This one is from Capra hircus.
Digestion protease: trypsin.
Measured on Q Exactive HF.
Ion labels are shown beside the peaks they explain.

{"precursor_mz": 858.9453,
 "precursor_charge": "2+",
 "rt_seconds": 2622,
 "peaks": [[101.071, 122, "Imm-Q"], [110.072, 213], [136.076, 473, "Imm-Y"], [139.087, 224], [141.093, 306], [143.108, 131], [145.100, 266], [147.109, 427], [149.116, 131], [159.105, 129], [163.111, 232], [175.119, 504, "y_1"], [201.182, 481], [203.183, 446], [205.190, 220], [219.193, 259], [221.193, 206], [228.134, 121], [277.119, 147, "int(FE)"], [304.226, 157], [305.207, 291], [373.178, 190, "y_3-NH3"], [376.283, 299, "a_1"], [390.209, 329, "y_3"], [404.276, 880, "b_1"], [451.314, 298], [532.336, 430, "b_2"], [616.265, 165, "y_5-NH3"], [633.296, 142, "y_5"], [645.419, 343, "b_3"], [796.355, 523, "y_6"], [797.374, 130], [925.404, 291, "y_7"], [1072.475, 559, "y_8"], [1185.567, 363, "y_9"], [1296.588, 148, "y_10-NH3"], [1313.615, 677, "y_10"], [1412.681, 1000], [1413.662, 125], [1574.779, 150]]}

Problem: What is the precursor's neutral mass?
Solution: Applying (m/z − 1.00728) × 2 yields 1715.876 Da.

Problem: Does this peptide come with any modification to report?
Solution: Yes. Modification(s): an iTRAQ 8-plex tag on the N-terminus.

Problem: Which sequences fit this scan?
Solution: [+304.2054]-VQIFEYNENTR (very strong)

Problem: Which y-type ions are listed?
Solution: y1, y3, y5, y6, y7, y8, y9 and y10.

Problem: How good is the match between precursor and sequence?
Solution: The calculated m/z is 858.9466, so the error is -1.5 ppm.

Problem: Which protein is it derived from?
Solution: Nucleoporin SEH1 (SEH1L, A0A8C2PCS1), residues 197 to 207.